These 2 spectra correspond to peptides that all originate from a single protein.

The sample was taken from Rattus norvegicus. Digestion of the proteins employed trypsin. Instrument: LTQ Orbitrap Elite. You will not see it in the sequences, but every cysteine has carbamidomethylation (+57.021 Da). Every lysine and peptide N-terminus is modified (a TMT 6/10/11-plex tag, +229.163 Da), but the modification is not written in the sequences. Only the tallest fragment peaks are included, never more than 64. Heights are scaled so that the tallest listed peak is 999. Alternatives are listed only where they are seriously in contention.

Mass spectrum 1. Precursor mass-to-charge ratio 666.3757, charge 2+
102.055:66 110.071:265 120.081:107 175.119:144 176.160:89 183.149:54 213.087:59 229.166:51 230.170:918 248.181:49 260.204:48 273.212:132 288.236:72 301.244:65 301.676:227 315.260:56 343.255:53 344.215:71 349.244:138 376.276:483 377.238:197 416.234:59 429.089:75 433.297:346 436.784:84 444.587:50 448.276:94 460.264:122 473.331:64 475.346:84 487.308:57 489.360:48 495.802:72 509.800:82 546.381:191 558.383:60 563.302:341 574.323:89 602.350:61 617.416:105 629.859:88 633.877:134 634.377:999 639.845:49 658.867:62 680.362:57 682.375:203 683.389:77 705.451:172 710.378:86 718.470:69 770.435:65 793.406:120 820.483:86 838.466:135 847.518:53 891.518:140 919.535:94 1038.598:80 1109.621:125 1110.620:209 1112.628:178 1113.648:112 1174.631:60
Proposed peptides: {"FADFM[+15.9949]VK": "confident"}
Peak labels: 376.276 [y1]; 475.346 [y2]; 377.238 [b1]; 448.276 [b2]; 563.302 [b3]; 710.378 [b4]; 558.383 [y3-CH4SO]; 705.451 [y4-CH4SO]; 891.518 [y6-CH4SO]; 793.406 [b5-CH4SO]; 349.244 [a1]; 682.375 [a4]; 634.377 [prec-CH4SO²⁺]; 120.081 [imm(F)]; 230.170 [intact tag]

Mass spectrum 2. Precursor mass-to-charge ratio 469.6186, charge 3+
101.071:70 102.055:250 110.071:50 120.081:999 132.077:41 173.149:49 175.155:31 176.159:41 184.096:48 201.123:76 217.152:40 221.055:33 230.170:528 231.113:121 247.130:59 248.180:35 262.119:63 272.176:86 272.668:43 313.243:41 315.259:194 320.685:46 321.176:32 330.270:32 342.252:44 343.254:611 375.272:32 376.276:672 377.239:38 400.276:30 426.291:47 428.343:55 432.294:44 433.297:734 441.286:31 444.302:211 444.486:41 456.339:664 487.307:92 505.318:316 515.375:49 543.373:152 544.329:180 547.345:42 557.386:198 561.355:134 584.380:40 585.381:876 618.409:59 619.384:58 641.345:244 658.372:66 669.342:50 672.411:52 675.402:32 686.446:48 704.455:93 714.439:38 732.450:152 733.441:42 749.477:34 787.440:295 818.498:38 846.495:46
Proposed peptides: {"LLEFNQGK": "confident"}
Peak labels: 376.276 [y1]; 433.297 [y2]; 217.152 [y2²⁺]; 561.355 [y3]; 675.402 [y4]; 343.254 [b1]; 456.339 [b2]; 585.381 [b3]; 732.450 [b4]; 846.495 [b5]; 544.329 [y3-NH3]; 272.668 [y3-NH3²⁺]; 658.372 [y4-NH3]; 714.439 [b4-H2O]; 315.259 [a1]; 428.343 [a2]; 557.386 [a3]; 704.455 [a4]; 818.498 [a5]; 262.119 [int. FN]; 101.071 [imm(Q)]; 102.055 [imm(E)]; 120.081 [imm(F)]; 230.170 [intact tag]

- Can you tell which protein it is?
  Glycine--tRNA ligase (Gars1, Q5I0G4).

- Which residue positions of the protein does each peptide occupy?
  FADFMVK (187-193), LLEFNQGK (300-307).

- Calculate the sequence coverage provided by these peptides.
  2%, that is 15 of 728 residues.